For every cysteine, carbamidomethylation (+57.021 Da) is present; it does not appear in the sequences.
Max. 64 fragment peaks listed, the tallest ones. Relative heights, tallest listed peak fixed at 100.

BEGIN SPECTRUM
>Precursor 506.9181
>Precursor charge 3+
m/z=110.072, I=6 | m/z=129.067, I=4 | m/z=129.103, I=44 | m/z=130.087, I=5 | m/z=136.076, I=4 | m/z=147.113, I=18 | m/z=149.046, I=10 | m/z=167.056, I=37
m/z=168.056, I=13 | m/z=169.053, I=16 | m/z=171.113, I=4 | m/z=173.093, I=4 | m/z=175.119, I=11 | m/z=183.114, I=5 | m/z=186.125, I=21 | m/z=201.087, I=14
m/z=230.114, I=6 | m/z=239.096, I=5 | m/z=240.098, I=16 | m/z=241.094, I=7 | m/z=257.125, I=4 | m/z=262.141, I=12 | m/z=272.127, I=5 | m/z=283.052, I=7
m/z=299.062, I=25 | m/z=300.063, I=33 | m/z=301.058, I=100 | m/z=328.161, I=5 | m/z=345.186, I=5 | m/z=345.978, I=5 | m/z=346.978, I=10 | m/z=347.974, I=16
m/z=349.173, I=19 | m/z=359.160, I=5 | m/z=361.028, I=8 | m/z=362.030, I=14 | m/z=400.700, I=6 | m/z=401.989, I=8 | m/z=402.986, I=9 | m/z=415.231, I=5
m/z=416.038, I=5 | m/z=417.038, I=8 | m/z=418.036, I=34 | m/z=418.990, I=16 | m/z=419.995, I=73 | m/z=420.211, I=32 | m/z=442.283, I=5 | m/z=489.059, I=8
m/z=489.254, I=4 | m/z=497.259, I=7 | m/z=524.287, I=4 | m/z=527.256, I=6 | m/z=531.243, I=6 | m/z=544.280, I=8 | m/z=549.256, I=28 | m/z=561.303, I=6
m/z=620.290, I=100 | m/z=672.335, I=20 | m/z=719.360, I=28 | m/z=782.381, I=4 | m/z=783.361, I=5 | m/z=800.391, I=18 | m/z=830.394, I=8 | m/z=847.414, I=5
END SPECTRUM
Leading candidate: GKTQEQQVAEASDK
Estimated confidence: firm
Calculated monoisotopic mass: 1517.7322 Da | Explained intensity: 41% | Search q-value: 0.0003
Ion assignments: y6 (620.29), y1-H2O (129.10), y4 (420.21), y5 (549.26), y7 (719.36), b2 (186.13), b6 (672.34), y3 (349.17), b7 (800.39), y1 (147.11), y2 (262.14), b5 (544.28), y8-NH3 (830.39), b7²⁺ (400.70), y5-H2O (531.24), y1-NH3 (130.09), int TQE (359.16), y8 (847.41), int AEA (272.13), b6-NH3²⁺ (328.16), b4 (415.23), b7-NH3 (783.36), b7-H2O (782.38)

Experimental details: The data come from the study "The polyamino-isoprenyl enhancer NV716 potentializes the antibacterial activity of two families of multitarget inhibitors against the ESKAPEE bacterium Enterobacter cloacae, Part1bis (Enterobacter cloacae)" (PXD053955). The analysed material came from Enterobacter cloacae. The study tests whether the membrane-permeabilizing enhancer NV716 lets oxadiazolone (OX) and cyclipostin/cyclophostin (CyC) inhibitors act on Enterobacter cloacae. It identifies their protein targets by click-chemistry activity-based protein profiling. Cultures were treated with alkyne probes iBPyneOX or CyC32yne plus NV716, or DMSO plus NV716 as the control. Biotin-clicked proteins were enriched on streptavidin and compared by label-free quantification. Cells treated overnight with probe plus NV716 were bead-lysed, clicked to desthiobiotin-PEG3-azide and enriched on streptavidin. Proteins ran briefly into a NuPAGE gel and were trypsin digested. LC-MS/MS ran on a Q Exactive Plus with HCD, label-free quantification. Experimental condition: strain: ATCC 23355; material: cell lysate; extract: streptavidin enrichment of click-labelled proteins. Digestion: trypsin. These spectra were measured on Q Exactive Plus. Multiply charged fragments may be listed at their singly charged m/z, since the data were charge-deconvoluted.